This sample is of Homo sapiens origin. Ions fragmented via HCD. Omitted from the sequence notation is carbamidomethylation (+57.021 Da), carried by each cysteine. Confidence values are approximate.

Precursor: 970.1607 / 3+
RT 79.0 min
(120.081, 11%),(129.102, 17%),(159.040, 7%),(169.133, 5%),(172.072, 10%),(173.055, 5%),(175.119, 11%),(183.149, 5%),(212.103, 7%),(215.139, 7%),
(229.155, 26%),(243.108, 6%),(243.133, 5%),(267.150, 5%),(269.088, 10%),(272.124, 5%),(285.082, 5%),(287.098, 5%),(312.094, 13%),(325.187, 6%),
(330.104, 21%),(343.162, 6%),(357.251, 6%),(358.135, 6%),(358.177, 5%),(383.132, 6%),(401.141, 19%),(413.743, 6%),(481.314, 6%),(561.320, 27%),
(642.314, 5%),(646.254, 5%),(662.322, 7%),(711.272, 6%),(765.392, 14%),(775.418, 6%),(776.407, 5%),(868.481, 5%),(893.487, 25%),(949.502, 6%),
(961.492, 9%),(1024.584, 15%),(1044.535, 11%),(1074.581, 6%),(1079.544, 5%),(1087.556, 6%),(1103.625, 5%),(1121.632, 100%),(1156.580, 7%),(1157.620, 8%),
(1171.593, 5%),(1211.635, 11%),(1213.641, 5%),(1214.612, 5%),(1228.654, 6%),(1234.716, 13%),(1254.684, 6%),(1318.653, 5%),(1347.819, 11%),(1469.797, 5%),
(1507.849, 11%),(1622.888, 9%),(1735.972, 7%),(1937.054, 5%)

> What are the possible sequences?
[Carbamyl]-DGNASGTTLLEALDCILPPTRPTDKPL - 99%

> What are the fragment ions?
229.155 y2; 357.251 y3; 413.743 y7²⁺; 1024.584 y9; 1121.632 y10; 561.320 y10²⁺; 1234.716 y11; 1347.819 y12; 1507.849 y13; 1622.888 y14; 1735.972 y15; 868.481 y15²⁺; 1254.684 y23²⁺; 159.040 b1; 330.104 b3; 401.141 b4; 646.254 b7; 1103.625 y10-H2O; 312.094 b3-H2O; 383.132 b4-H2O; 172.072 internal-GN; 215.139 internal-TL; 243.108 internal-GNA; 243.133 internal-LE

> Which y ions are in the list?
y2, y3, y7, y9, y10, y11, y12, y13, y14, y15 and y23.

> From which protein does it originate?
Elongation factor 1-alpha 1 (EEF1A1, P68104), residues 220 to 246 (shared; other genes: 1).

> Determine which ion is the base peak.
It is y10 at m/z 1121.632: the last 10 residues (PPTRPTDKPL), charge 1+.

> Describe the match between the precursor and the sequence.
The theoretical value, m/z 970.1622, yields a relative error of -1.6 ppm.